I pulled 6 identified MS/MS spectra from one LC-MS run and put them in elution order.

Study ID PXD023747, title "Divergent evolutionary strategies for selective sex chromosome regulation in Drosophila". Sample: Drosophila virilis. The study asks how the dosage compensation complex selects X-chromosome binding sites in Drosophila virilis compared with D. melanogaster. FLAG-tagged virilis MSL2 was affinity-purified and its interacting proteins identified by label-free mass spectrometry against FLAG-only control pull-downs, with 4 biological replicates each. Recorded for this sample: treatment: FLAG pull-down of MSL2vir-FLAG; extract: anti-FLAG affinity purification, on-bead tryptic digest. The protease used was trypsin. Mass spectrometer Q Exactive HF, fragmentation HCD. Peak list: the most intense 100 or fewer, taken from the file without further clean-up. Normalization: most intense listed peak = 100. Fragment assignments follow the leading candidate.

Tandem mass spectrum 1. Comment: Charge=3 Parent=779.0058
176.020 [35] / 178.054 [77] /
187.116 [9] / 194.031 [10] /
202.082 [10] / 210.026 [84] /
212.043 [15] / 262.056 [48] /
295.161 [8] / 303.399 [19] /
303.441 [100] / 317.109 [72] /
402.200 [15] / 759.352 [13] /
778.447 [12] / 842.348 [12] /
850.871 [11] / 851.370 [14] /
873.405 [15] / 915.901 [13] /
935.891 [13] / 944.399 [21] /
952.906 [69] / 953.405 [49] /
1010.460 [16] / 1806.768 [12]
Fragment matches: 759.35 y6, 873.41 y7 +N, 1010.46 y8 +H, 850.87 y14++, 952.91 y16++ +GF, 202.08 b3 +SGG, 317.11 b4 +D, 842.35 y14-NH3++, 915.90 y15-NH3++, 944.40 y16-NH3++, 851.37 y14++ M+1, 953.41 y16++ M+1
Peptide: SGGDIGFSNFNNNHNNNNNQR isolated at M+1
Certainty: 0.90

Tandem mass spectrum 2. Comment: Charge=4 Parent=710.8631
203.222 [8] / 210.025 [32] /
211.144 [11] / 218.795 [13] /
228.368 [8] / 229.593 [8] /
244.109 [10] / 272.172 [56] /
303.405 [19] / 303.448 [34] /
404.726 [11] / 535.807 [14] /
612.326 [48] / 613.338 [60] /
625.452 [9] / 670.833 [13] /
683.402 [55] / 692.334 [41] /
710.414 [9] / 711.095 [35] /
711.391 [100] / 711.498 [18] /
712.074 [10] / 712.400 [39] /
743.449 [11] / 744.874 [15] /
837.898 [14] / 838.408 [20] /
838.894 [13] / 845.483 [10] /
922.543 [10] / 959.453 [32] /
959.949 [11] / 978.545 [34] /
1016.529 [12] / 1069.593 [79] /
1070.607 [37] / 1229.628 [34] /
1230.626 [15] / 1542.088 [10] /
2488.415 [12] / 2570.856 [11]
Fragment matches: 272.17 y2 +PR, 743.45 y6, 1069.59 y9 +PQT, 1229.63 y10 +C(+57.02), 744.87 y12++ +MQ, 837.90 y14++ +GE, 959.45 y16++ +GW, 612.33 b5, 404.73 b7++ +VP, 978.55 b9 +IG, 670.83 y11-NH3++, 211.14 internal-IP, 244.11 internal-GW, 959.95 y16++ M+1, 1230.63 y10 M+1
Peptide: NRIPMVPIGWGEMQC(+57.02)PQTTIKEPR isolated at M+2
Certainty: 0.90

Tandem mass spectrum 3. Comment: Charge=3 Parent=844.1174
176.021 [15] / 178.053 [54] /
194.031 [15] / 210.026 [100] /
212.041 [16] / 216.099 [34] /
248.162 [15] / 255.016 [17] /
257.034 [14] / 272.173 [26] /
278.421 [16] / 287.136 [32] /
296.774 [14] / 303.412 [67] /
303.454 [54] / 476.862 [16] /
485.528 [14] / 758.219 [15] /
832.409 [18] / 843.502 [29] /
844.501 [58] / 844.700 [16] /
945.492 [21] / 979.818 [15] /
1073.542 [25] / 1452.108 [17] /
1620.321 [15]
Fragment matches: 248.16 y2 +TK, 832.41 y7, 945.49 y8 +L, 1073.54 y9 +Q, 216.10 b2 +SQ, 287.14 b3 +A
Peptide: SQAVDSNKLEGLTLQLNQNLDTK isolated at M+1
Certainty: 0.85

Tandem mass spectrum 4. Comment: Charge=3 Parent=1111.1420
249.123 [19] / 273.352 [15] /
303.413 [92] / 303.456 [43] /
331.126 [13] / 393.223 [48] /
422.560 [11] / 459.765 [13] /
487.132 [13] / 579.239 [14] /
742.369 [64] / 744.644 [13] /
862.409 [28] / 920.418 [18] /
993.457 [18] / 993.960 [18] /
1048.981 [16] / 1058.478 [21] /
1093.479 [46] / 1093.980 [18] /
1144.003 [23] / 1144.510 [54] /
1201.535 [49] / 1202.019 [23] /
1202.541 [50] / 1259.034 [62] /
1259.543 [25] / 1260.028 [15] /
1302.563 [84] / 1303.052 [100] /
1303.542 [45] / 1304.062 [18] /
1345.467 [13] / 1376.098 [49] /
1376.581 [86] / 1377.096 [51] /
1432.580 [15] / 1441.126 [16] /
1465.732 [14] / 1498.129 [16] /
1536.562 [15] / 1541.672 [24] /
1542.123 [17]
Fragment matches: 393.22 y3 +FAR, 742.37 y13++, 993.46 y17++, 1093.48 y19++ +AE, 1144.00 y20++ +T, 1201.54 y21++ +D, 1259.03 y22++ +D, 1302.56 y23++ +S, 1376.10 y24++ +F, 249.12 b2 +TF, 579.24 b5 +SNE, 1465.73 y13-H2O, 920.42 y16-NH3++, 331.13 internal-SNE, 993.96 y17++ M+1, 1093.98 y19++ M+1, 1144.51 y20++ M+1, 1259.54 y22++ M+1
Peptide: TFSNEFSDDTAEEEEDATQGVRFESDFAR isolated at M+2
Certainty: 0.90

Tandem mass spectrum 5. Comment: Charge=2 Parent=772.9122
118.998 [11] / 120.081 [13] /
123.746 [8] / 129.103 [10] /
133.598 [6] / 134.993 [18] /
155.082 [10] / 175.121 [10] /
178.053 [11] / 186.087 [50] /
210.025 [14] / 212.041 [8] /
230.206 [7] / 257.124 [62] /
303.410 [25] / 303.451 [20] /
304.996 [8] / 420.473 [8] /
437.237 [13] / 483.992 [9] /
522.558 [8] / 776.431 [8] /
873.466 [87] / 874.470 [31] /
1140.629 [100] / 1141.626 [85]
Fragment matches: 175.12 y1 +R, 873.47 y7, 437.24 y7++, 1140.63 y10 +PGL, 186.09 b2 +GQ, 257.12 b3 +A, 155.08 internal-PG, 120.08 imm. F, 874.47 y7 M+1, 1141.63 y10 M+1
Peptide: GQAFPGLPPYMLPR isolated at M+1
Certainty: 0.85

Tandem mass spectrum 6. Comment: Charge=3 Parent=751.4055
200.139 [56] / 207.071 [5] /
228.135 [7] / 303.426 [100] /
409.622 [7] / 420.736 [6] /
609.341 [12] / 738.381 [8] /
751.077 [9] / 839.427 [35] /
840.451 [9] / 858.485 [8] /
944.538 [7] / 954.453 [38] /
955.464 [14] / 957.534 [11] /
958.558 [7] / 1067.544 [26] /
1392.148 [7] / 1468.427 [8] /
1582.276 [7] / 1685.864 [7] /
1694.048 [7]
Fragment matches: 609.34 y5, 738.38 y6 +E, 839.43 y7 +T, 954.45 y8 +D, 1067.54 y9 +I, 1685.86 y15, 228.14 b2 +NI, 200.14 a2, 751.08 parent+++, 955.46 y8 M+1
Peptide: NIPIKLGDFSVIDTEFSSIR isolated at M+1
Certainty: 0.90